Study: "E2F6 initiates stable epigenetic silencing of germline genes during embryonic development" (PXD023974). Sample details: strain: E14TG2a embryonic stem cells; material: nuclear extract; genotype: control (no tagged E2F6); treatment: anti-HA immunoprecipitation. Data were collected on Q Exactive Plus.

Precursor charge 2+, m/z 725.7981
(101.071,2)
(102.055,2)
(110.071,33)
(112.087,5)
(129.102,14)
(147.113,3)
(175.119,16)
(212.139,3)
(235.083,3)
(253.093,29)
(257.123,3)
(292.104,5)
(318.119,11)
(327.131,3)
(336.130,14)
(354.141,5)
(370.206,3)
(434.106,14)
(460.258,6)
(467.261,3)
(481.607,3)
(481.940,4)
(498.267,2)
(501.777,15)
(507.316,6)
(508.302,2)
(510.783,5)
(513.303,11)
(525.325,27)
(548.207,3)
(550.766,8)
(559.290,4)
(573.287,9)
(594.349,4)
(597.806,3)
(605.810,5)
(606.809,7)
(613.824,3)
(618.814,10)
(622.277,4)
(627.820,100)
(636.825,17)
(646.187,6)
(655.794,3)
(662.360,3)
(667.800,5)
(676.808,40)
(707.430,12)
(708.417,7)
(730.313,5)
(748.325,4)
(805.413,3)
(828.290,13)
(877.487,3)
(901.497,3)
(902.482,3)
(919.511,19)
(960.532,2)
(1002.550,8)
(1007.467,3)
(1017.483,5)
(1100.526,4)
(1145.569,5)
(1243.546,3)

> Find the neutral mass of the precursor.
Result 1449.582 Da; calc: (m/z − 1.00728) × 2.

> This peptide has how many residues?
Residue count: 11.

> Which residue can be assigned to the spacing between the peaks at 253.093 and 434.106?
The gap comes to 181.013. The residue that fits is threonine (T) with phosphorylation, residue mass 181.014.

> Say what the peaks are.
175.12 -> y1 +R | 525.33 -> y4 +PPR | 805.41 -> y6 +LS[Phospho] | 1017.48 -> y8 +PD | 253.09 -> b2 +HD | 434.11 -> b3 +T[Phospho] | 646.19 -> b5 +PD | 507.32 -> y4-H2O | 508.30 -> y4-NH3 | 594.35 -> y5-H3PO4 | 707.43 -> y6-H3PO4 | 919.51 -> y8-H3PO4 | 460.26 -> y8-H3PO4(2+) | 1100.53 -> y9-H3PO4 | 550.77 -> y9-H3PO4(2+) | 235.08 -> b2-H2O | 336.13 -> b3-H3PO4 | 548.21 -> b5-H3PO4 | 828.29 -> b7-H3PO4 | 676.81 -> p-H3PO4(2+) | 110.07 -> H immonium | 112.09 -> R-NH3 immonium

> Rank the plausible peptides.
1) HDT[Phospho]PDLS[Phospho]PPRR [0.99]

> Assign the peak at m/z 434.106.
m/z 434.106 is due to b3, that is, the first 3 residues (HDT), charge 1+.

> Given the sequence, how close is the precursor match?
The theoretical value, m/z 725.7974, yields a relative error of +0.9 ppm.

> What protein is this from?
BUD13 homolog (Bud13, Q8R149), residues 194 to 204.

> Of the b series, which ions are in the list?
b2, b3 and b5.